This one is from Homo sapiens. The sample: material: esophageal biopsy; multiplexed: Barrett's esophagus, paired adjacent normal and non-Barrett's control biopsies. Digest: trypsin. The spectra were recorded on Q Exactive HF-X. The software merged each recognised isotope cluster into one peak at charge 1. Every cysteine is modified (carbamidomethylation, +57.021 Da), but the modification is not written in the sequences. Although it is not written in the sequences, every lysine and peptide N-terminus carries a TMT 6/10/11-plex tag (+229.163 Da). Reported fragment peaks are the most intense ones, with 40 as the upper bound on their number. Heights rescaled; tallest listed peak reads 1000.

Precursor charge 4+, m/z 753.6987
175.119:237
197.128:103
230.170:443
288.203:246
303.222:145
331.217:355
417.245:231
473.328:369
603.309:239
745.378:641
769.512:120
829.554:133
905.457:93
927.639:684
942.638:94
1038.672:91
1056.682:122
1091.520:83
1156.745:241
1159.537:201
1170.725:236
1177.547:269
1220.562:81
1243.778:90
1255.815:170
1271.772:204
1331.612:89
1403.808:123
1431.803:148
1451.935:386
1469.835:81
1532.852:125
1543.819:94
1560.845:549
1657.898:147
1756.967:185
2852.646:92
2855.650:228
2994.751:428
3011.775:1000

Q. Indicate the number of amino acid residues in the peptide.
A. Number of residues: 18.

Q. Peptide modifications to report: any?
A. No.

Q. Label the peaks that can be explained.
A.
473.328  y2 +PK
927.639  y4 +PK
1156.745  y6 +TQ
1255.815  y7 +V
1451.935  y9 +PV
829.554  b3 +IKE
942.638  b4 +L
1056.682  b5 +N
1170.725  b6 +N
1271.772  b7 +T
1431.803  b8 +C
1560.845  b9 +E
1657.898  b10 +P
1756.967  b11 +V
1038.672  b5-18
1543.819  b9-17
1243.778  a7
1403.808  a8
1532.852  a9
3011.775  prec
197.128  int PV
230.170  tag ion

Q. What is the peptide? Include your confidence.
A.
* IKELNNTCEPVVTQPKPK (0.99)

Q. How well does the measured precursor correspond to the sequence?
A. Calc. m/z 753.6988, error -0.1 ppm.

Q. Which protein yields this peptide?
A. Heat shock protein 105 kDa (HSPH1, Q92598), residues 789 to 806.

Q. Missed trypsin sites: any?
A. 1 left uncut: after K2.

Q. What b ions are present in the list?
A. b3, b4, b5, b6, b7, b8, b9, b10 and b11.